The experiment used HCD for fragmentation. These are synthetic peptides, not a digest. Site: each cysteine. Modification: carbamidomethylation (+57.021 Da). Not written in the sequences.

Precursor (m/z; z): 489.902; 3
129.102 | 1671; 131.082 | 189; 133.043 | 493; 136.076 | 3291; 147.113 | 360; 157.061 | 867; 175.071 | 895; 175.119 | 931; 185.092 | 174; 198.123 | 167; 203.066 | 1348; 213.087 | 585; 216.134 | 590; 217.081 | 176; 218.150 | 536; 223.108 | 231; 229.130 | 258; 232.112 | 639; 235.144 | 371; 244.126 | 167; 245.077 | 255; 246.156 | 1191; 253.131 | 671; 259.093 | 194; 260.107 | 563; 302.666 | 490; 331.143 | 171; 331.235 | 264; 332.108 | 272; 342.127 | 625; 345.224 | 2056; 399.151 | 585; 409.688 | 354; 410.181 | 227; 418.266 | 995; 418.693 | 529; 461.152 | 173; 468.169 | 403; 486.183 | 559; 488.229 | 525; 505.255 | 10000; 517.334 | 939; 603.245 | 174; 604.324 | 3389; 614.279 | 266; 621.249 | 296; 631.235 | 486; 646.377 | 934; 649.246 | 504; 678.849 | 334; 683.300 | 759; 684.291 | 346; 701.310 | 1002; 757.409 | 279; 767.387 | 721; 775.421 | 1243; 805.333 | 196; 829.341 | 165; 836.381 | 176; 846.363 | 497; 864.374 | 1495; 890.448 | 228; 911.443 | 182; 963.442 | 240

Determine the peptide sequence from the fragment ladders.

The neutral mass of the precursor (m/z 489.902, 3+) is 1466.684 Da.

With water plus a proton (19.018) as the starting point, the y ladder from the C-terminus reads:
y1 175.119: +156.101 = R
y2 246.156: +71.037 = A
y3 345.224: +99.068 = V
y4 505.255: +160.031 = C(+57.02)
y5 604.324: +99.069 = V
y6 767.387: +163.063 = Y
y8 911.443: +144.056 = a gap that fits G + S (order open)
How far from the last y ion to MH+? 556.25 = residues left unassigned

b ions in order from the N-terminus, measured from a proton (1.007):
b2 216.134: +215.127 = a gap that fits K + S (order open)
b? 614.279: +398.145 = residues left unassigned
b? 701.310: +87.031 = S
b? 864.374: +163.064 = Y
b? 963.442: +99.068 = V

Joining the ladders at b 216.134 and y 911.443: 341.12 = residues left unassigned
Joining the ladders at b 614.279 and y 911.443: 57.02 = G

That gives [215.127][341.12]GSYVCVAR; these steps do not settle the rest.

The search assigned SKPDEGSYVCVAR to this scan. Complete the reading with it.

215.127 = SK (calculated 215.127)
341.12 = PDE (calculated 341.122)
The whole peptide comes to 1466.682 Da, against 1466.684 measured.

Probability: 98%
Peak labels:
133.043  Imm-C(cam)
136.076  Imm-Y
175.119  y1
185.092  int(PD-CO)
198.123  b2-H2O
213.087  int(PD)
216.134  b2
217.081  int(DE-CO)
229.130  y2-NH3
232.112  int(VC-CO)
245.077  int(DE)
246.156  y2
253.131  y4²⁺
260.107  int(VC)
302.666  y5²⁺
331.143  int(CVA)
342.127  int(PDE)
345.224  y3
399.151  int(PDEG)
486.183  int(PDEGS)
488.229  y4-NH3
505.255  y4
604.324  y5
614.279  b6
649.246  int(PDEGSY)
683.300  b7-H2O
701.310  b7
767.387  y6
836.381  a8
846.363  b8-H2O
864.374  b8
911.443  y8
963.442  b9